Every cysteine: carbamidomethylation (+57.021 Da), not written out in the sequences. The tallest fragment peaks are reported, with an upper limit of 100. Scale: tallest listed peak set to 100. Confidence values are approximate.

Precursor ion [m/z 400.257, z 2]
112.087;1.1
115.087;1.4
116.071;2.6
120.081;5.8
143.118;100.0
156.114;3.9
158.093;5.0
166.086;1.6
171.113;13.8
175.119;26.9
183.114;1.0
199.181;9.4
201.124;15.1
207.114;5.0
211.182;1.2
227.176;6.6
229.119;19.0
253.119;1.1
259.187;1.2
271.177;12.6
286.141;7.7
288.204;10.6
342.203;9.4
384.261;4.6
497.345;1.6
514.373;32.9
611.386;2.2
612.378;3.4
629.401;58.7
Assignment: GIDLLIR
Conf.: moderate
Competing matches: GLDLLLR - very low
I/L variants: identical fragment masses.
Observed mass: 798.499 Da
Labelled peaks, taking the likeliest candidate:
- 143.12: a2
- 629.40: y5
- 514.37: y4
- 175.12: y1
- 229.12: int. ID
- 201.12: int. ID-CO
- 171.11: b2
- 271.18: y2-NH3
- 288.20: y2
- 342.20: int. IDL
- 199.18: int. LL-CO
- 286.14: b3
- 227.18: int. LL
- 158.09: y1-NH3
- 384.26: y3-NH3
- 612.38: y5-NH3
- 611.39: y5-H2O
- 497.35: y4-NH3
- 112.09: immonium R-NH3

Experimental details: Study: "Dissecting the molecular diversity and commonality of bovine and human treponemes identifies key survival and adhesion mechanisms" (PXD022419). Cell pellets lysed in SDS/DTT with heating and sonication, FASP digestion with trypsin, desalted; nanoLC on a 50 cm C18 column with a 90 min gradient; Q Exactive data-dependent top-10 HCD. The sample: material: cell pellet. Protein cleavage by trypsin. Instrument for these spectra: Q Exactive.